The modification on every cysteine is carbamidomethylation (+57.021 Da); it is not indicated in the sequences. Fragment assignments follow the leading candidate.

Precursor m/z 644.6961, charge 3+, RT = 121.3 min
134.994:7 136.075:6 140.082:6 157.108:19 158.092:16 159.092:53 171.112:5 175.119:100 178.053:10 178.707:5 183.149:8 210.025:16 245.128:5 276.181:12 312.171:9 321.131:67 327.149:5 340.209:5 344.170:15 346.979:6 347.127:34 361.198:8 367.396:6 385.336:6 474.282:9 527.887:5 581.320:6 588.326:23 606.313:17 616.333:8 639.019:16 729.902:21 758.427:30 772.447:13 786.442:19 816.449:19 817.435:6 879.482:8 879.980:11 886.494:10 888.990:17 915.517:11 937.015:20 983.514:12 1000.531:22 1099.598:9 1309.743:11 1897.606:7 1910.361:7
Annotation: y(1) +R (175.119), y(2) +W (361.198), y(3) +L (474.282), y(4) +N (588.326), y(6) +GI (758.427), y(7) +Q (886.494), y(8) +N (1000.531), y(9) +V (1099.598), y(11) +PL (1309.743), b(4)²⁺ (312.171), b(10)²⁺ (616.333), b(12)²⁺ +IN (729.902), b(13)²⁺ +L (786.442), b(14)²⁺ +W (879.482), y(1)-H2O (157.108), y(1)-NH3 (158.092), y(2)-NH3 (344.170), y(8)-NH3 (983.514), y(14)-NH3²⁺ (879.980), b(4)-NH3 (606.313), b(6)-NH3 (816.449), b(7)-NH3 (915.517), a(2) (276.181), p-NH3³⁺ (639.019), internal-GI (171.112), imm. Y (136.075), imm. W (159.092)
Putative peptide: RFYRPLVNQGINLWR 99%
Modifications: none; Error: +1.2 ppm; Matched intensity: 65%; Cleavages seen: 10 of 14; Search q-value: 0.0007; Cleavage: one end was not made by the enzyme

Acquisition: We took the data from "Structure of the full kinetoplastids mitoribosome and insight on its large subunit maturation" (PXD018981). The study's record names Leishmania tarentolae and Trypanosoma cruzi cruzi. The protein sample was treated with trypsin for digestion. Instrument used: Q Exactive.